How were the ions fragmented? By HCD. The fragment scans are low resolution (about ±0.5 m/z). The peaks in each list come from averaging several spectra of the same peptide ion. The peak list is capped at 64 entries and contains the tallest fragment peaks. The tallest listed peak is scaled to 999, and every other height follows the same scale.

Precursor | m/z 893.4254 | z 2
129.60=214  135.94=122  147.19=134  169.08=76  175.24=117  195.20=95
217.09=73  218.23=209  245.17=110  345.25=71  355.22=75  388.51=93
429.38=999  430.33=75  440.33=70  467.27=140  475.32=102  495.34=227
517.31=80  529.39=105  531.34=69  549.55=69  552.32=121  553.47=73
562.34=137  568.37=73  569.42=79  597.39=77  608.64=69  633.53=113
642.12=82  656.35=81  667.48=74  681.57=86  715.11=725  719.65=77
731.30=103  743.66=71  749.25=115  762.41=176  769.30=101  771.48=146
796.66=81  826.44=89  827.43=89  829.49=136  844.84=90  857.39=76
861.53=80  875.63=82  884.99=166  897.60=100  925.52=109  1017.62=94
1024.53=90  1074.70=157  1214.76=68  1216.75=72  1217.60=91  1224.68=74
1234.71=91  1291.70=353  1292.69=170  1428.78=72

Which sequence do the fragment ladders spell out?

Precursor (2+) at m/z 893.4254: neutral mass 1784.836 Da.

y series, read from the C-terminus, starting from water plus a proton (19.018):
y1 147.19: +128.17 = K/Q
y2 218.23: +71.04 = A
y4 388.51: +170.28 = possibly A + V, or G + L/I
y5 475.32: +86.81 = S
y6 562.34: +87.02 = S
y7 633.53: +71.19 = A
y8 762.41: +128.88 = E
y9 861.53: +99.12 = V
y 1017.62: +156.09 = possibly R, or G + V
y 1074.70: +57.08 = G
y 1234.71: +160.01 = possibly C + G
y 1291.70: +56.99 = G
y 1428.78: +137.08 = H
Intact peptide (MH+) less the final y ion: 357.06 = residues not identified by this step

b series | from N-terminus | start H+ (1.007):
b2 245.17: +244.16 = possibly D + E, or F + P, or L/I + M, or M(+15.99) + P
b4 495.34: +250.17 = possibly C + F, or C + M(+15.99), or H + L/I, or S + Y
b5 552.32: +56.98 = G
b7 769.30: +216.98 = possibly C + N
b8 826.44: +57.14 = G
b9 925.52: +99.08 = V
b10 1024.53: +99.01 = V
b12 1224.68: +200.15 = possibly A + E, or C + P, or L/I + S, or T + V

b 245.17 plus y 1428.78 differs from the neutral mass plus two protons by 112.90 = L/I

Sequence with mass gaps: [244.16 Da]LHG[160.01 Da]GGVVEASS[170.28 Da]A(K/Q). Leu and Ile weigh the same, so both are written L.

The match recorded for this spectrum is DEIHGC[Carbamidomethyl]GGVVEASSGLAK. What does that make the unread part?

244.16: DE, 244.070 by calculation
160.01: C[Carbamidomethyl], 160.031 by calculation
170.28: GL, 170.106 by calculation
The whole peptide comes to 1784.836 Da, against 1784.836 measured.

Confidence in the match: confident, 99%
Fragment ions: 147.19 [y1]; 218.23 [y2]; 388.51 [y4]; 475.32 [y5]; 562.34 [y6]; 633.53 [y7]; 762.41 [y8]; 861.53 [y9]; 1017.62 [y11]; 1074.70 [y12]; 1234.71 [y13]; 1291.70 [y14]; 1428.78 [y15]; 715.11 [y15^2]; 771.48 [y16^2]; 245.17 [b2]; 495.34 [b4]; 552.32 [b5]; 769.30 [b7]; 826.44 [b8]; 925.52 [b9]; 1024.53 [b10]; 1224.68 [b12]; 656.35 [b13^2]; 1216.75 [y13-18]; 1217.60 [y13-17]; 217.09 [a2]; 467.27 [a4]; 1292.69 [y14+i]